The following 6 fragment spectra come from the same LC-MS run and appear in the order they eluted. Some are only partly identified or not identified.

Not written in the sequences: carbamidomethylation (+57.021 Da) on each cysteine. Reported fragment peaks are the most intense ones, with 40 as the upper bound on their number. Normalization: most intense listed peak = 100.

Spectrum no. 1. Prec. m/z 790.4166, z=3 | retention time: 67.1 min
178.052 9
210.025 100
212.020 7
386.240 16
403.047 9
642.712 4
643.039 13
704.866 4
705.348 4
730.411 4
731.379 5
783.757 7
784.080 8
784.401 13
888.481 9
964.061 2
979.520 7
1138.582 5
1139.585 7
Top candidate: SSIGHIRDLPTSGSASASKEPAAK picked at isotope +2 (confidence 60%); else something unlisted (confidence 40%)
Observed mass: 2368.228 Da (M+2 peak)
Fragment annotation:
386.240,y4
704.866,b14 2+
730.411,y7
731.379,b15-H2O 2+
784.080,precursor-NH3 3+
888.481,y9

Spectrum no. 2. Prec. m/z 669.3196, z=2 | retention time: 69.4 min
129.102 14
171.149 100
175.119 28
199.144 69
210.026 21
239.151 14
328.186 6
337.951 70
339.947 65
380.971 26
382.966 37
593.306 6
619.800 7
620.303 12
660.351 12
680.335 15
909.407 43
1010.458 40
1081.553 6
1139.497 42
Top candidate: VVETGGN(deam)SFAAER (confidence 95%)
Chemical formula: C56H88N16O22
Observed mass: 1336.625 Da
Fragment annotation:
171.149,a2
175.119,y1
199.144,b2
328.186,b3
593.306,y5
680.335,y6
909.407,y9
1010.458,y10
1139.497,y11

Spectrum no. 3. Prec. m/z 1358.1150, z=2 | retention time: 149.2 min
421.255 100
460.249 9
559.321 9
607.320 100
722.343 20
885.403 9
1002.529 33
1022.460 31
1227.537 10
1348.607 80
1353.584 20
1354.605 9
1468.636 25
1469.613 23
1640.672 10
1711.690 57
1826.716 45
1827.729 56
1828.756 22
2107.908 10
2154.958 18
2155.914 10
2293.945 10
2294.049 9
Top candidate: FLAQVAEKDAGDDEAMHYDADFVR picked at isotope +2 (confidence 99%)
Chemical formula: C118H173N31O41S
Observed mass: 2714.215 Da (M+2 peak)
Fragment annotation:
421.255,y3
460.249,b4
559.321,b5
607.320,y5
722.343,y6
885.403,y7
1002.529,b9
1022.460,y8
1348.607,precursor-NH3 2+
1353.584,y11
1468.636,y12
1640.672,y14
1711.690,y15
1826.716,y16
1827.729,y16 isotope

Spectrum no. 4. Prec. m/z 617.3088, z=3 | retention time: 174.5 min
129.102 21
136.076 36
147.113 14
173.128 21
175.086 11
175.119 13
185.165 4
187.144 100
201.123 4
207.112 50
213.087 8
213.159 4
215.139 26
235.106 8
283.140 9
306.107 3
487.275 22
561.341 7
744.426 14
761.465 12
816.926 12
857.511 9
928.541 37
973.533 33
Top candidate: SFQGSSPANPDSIMAIVK picked at isotope +1 (confidence 85%); else something unlisted (confidence 15%)
Chemical formula: C80H129N21O27S
Observed mass: 1848.905 Da (M+1 peak)
Fragment annotation:
129.102,y1-H2O
147.113,y1
207.112,a2
235.106,b2
283.140,internal PAN
487.275,y9 2+
561.341,y5
744.426,y7-NH3
761.465,y7
973.533,y9

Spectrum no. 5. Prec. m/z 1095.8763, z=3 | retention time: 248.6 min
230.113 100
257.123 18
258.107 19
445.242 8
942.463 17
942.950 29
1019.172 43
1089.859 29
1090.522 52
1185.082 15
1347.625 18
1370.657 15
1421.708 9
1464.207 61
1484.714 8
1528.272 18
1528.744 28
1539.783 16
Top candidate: TQKSTEEIEELIASLQHGTQQVANAMQGSR picked at isotope +1 (confidence 60%); else something unlisted (confidence 40%)
Observed mass: 3284.607 Da (M+1 peak)
Fragment annotation:
230.113,b2
257.123,internal QQ
445.242,b4
942.463,y18 2+
1019.172,y28 3+
1089.859,precursor-NH3 3+
1347.625,y13
1464.207,y27 2+
1484.714,y14
1528.272,y28 2+

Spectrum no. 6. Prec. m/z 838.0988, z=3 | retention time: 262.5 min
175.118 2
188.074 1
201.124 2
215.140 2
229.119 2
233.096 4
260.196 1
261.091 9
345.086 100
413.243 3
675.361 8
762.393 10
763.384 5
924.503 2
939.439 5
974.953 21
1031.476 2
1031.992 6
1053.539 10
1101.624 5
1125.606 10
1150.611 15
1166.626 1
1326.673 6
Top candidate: NQDGAFVGVIAICIETGETLYIK picked at isotope +1 (confidence 60%); else something unlisted (confidence 40%)
Observed mass: 2511.275 Da (M+1 peak)
Fragment annotation:
260.196,y2
924.503,y8
1053.539,y9
1166.626,y10
1326.673,y11

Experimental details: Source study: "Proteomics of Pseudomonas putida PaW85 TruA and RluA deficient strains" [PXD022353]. The sample was prepared from Pseudomonas putida KT2440. Conditions of this sample: strain: PaW85 (KT2440 isogenic); material: whole cells; genotype: wild type; medium: M9 glucose + casamino acids; time: mid-log phase. Digestion was done with trypsin. Instrument = LTQ Orbitrap XL.